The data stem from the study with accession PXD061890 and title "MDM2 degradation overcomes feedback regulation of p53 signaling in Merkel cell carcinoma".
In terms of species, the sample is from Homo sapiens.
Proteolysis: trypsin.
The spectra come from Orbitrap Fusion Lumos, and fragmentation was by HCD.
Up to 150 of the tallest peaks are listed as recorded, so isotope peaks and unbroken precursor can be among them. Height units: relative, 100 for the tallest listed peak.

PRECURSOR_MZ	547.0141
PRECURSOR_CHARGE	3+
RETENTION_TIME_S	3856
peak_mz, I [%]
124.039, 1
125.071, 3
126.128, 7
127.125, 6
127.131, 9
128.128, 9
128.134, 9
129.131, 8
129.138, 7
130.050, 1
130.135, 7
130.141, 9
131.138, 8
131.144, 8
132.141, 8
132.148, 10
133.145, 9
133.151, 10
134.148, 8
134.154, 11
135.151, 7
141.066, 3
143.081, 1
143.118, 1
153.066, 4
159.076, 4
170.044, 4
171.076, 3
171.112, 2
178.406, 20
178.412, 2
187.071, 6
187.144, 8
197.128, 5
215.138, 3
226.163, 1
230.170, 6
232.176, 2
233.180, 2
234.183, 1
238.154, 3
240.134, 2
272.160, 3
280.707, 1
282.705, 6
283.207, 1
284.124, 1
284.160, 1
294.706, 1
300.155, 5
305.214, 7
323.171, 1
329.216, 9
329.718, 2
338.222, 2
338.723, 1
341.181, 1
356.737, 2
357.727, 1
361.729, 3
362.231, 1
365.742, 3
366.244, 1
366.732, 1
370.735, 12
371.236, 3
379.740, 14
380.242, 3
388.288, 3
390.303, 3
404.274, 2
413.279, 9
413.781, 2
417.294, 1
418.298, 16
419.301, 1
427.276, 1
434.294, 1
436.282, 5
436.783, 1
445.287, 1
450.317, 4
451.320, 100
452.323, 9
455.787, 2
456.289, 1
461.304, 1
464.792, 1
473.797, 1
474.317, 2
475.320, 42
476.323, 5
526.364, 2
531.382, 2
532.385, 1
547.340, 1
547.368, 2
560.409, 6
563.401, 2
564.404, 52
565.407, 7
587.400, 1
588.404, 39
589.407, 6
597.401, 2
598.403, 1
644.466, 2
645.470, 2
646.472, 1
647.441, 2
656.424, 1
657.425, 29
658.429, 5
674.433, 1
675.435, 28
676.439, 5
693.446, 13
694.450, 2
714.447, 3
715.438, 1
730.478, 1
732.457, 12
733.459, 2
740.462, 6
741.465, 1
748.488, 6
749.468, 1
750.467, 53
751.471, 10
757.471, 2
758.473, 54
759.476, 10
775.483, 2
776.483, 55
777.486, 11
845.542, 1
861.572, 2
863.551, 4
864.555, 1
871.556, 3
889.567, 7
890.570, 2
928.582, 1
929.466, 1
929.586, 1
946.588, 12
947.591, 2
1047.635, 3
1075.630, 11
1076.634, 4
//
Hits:
1) [TMTpro]-LGLSTLGELK[TMTpro] (confident)
Elemental formula: C62[13C]14H133N13[15N]4O21; Theoretical neutral mass: 1638.0213 Da; Precursor error: -0.5 ppm; Intensity explained: 82%; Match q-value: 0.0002; From protein: Tumor protein D54 (TPD52L2, O43399); Location: 81-90; Protein's organism: Homo sapiens; Stretches of unproven order: none
Fragment ions:
m/z 451.320: y1
m/z 226.163: y1^2
m/z 564.404: y2
m/z 282.705: y2^2
m/z 693.446: y3
m/z 750.467: y4
m/z 863.551: y5
m/z 418.298: b1
m/z 475.320: b2
m/z 588.404: b3
m/z 675.435: b4
m/z 776.483: b5
m/z 889.567: b6
m/z 946.588: b7
m/z 1075.630: b8
m/z 434.294: y1-NH3
m/z 338.222: y3-H2O^2
m/z 732.457: y4-H2O
m/z 366.732: y4-H2O^2
m/z 845.542: y5-H2O
m/z 473.797: y6-H2O^2
m/z 657.425: b4-H2O
m/z 758.473: b5-H2O
m/z 871.556: b6-H2O
m/z 928.582: b7-H2O
m/z 390.303: a1
m/z 560.409: a3
m/z 647.441: a4
m/z 748.488: a5
m/z 861.572: a6
m/z 1047.635: a8
m/z 143.118: internal GL-CO
m/z 159.076: internal GE-CO
m/z 171.112: internal GL
m/z 187.071: internal GE
m/z 187.144: internal TL-CO
m/z 197.128: internal TL-H2O
m/z 215.138: internal TL
m/z 272.160: internal TLG
m/z 300.155: internal LGE
m/z 305.214: cleaved tag
m/z 126.128: reporter ion
m/z 127.125: reporter ion
m/z 127.131: reporter ion
m/z 128.128: reporter ion
m/z 128.134: reporter ion
m/z 129.131: reporter ion
m/z 129.138: reporter ion
m/z 130.135: reporter ion
m/z 130.141: reporter ion
m/z 131.138: reporter ion
m/z 131.144: reporter ion
m/z 132.141: reporter ion
m/z 132.148: reporter ion
m/z 133.145: reporter ion
m/z 133.151: reporter ion
m/z 134.148: reporter ion
m/z 134.154: reporter ion
m/z 135.151: reporter ion
m/z 283.207: y2^2+i
m/z 338.723: y3-H2O^2+i
m/z 419.301: b1+i
m/z 452.323: y1+i
m/z 476.323: b2+i
m/z 565.407: y2+i
m/z 589.407: b3+i
m/z 658.429: b4-H2O+i
m/z 676.439: b4+i
m/z 694.450: y3+i
m/z 733.459: y4-H2O+i
m/z 751.471: y4+i
m/z 759.476: b5-H2O+i
m/z 777.486: b5+i
m/z 864.555: y5+i
m/z 890.570: b6+i
m/z 929.586: b7-H2O+i
m/z 947.591: b7+i
m/z 1076.634: b8+i